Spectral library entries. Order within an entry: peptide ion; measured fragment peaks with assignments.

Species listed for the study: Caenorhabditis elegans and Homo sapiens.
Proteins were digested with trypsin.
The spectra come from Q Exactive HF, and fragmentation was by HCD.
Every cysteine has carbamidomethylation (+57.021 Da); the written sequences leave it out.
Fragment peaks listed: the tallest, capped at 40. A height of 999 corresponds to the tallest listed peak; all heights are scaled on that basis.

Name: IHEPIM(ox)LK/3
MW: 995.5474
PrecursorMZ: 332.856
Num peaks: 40
70.065 259 P immonium
72.081 68
84.081 279 K-NH3 immonium
86.096 999 L/I immonium
87.055 32
102.091 76
104.053 167 M immonium
110.071 218 H immonium
120.081 76
129.102 240 y1-H2O+
130.086 173 y1-NH3+
136.075 282
147.112 299 y1+
166.061 63
169.134 71
175.119 81
183.149 33
197.128 31
233.132 131 int(IM(ox)-CO)
234.125 38
249.159 64
251.149 188 b2+
260.196 99 y2+
261.126 33 int(IM(ox))
267.109 45 int(HE)
273.105 32
274.120 90
277.092 34
298.089 46
303.650 45
343.233 112 y3-CH4SO+
346.149 72
371.133 40
380.192 159 b3+
385.254 39
386.259 71
392.157 92
407.231 145 y3+
477.243 59 b4+
533.312 54
Probability: 99%

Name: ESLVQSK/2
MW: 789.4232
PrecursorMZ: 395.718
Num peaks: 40
56.050 87
60.044 59 S immonium
70.065 75
72.081 642 V immonium
74.060 52
84.044 149 E-H2O immonium
84.081 130 K-NH3 immonium
86.096 999 L/I immonium
101.071 95 Q immonium
102.055 100 a1+
110.071 50
116.070 74
126.055 90
129.102 189 y1-H2O+
130.086 101 y1-NH3+
143.081 37
147.113 177 y1+
161.092 34
171.076 115
173.128 273 int(SL-CO)
185.164 70
189.087 87 a2+
198.087 52 int(QS-H2O)
199.071 87 b2-H2O+
201.122 63 int(SL)
216.098 33 int(QS)
216.134 33 y2-H2O+
228.134 50 int(VQ)
234.144 233 y2+
266.150 39
294.145 42
303.648 52
312.153 30 b3-H2O+
344.193 154 y3-H2O+
345.175 214 y3-NH3+
362.203 128 y3+
383.228 31
461.271 199 y4+
528.310 30
574.352 33 y5+
Probability: 99%